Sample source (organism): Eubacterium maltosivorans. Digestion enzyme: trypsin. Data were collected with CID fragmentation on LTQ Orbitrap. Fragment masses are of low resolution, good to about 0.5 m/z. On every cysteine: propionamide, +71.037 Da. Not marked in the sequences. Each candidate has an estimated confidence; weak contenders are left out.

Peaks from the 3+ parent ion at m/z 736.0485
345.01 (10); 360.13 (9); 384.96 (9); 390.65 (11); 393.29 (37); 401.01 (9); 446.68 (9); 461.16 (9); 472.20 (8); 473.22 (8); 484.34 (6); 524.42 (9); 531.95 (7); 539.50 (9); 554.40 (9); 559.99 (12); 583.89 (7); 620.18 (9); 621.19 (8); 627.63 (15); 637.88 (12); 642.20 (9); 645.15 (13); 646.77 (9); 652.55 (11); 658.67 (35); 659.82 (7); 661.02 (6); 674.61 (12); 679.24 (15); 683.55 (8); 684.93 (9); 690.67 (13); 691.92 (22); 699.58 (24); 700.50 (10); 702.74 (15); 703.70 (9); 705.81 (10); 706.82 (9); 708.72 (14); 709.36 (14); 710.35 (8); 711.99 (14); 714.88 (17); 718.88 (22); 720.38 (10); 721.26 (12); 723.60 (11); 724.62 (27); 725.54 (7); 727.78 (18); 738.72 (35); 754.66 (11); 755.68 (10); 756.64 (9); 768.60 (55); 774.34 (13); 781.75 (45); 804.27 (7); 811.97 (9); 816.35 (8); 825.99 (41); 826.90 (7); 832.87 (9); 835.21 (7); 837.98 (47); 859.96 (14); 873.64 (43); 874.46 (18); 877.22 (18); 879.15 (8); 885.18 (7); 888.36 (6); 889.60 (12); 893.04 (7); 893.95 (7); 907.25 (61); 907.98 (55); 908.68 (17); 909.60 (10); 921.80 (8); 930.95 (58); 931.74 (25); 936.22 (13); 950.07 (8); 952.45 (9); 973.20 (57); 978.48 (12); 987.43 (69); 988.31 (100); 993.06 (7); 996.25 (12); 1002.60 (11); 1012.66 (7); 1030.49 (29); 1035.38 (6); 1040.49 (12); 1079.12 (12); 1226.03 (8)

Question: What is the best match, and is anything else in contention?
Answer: TMLDAIVPAKEAYDKAVGEGK
Conf.: 98%

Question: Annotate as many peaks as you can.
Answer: y19²⁺ (987.43); y18²⁺ (930.95); y16²⁺ (837.98); y15²⁺ (781.75); y17²⁺ (873.64); y19³⁺ (658.67); b20²⁺ (1030.49); b13²⁺ or y20³⁺ (702.74); b10 (1040.49); b4 (461.16); y5-NH3 (472.20); y13²⁺ (683.55); y11²⁺ (583.89); b19-H2O²⁺ (993.06)

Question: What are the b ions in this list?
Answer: b4, b10 and b20.

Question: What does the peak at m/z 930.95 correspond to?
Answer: m/z 930.95 represents y18²⁺, namely the last 18 residues (DAIVPAKEAYDKAVGEGK), charge 2+.